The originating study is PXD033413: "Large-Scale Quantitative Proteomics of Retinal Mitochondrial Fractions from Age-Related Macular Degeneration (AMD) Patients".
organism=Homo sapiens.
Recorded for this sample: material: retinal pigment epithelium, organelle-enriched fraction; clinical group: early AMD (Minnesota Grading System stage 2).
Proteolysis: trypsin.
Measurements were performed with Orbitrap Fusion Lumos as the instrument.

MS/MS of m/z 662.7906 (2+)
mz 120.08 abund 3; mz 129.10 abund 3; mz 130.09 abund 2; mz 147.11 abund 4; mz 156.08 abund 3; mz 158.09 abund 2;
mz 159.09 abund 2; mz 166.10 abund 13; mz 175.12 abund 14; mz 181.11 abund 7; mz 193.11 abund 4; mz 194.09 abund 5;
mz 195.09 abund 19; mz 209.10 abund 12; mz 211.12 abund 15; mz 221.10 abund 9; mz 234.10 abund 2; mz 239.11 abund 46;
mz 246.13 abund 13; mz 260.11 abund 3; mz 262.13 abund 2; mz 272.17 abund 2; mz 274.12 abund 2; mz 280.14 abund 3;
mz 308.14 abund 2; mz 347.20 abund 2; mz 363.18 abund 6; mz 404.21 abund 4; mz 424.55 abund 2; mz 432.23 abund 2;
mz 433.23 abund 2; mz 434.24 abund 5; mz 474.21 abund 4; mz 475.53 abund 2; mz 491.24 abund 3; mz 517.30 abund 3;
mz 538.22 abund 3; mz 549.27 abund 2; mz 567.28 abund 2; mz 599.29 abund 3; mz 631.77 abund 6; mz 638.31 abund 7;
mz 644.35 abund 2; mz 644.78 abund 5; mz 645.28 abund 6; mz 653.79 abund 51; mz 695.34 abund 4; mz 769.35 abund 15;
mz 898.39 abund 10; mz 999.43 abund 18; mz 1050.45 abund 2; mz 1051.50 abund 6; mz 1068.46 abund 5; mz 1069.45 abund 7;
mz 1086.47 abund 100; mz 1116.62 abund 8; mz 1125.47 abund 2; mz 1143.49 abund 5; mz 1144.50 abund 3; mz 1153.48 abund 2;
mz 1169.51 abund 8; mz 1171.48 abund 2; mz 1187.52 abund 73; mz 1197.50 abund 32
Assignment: HTSTEMFQGMR
Conf.: very high, 99%
Modifications: none
Elemental formula: C54H85N17O18S2
Matched intensity: 64%
Cleavages seen: 9 of 10
From protein: Short-chain dehydrogenase/reductase 3 (DHRS3, O75911)
Location: 221-231
Organism: Homo sapiens
Stretches of unproven order: G9-M10
Fragment annotation:
120.08	F immonium
158.09	y1-NH3
175.12	y1
211.12	a2
221.10	b2-H2O
239.11	b2
308.14	b3-H2O
363.18	y3
474.21	y4-NH3
491.24	y4
538.22	b5-H2O
638.31	y5
653.79	precursor-H2O++
769.35	y6
898.39	y7
999.43	y8
1068.46	y9-H2O
1086.47	y9
1169.51	y10-H2O
1187.52	y10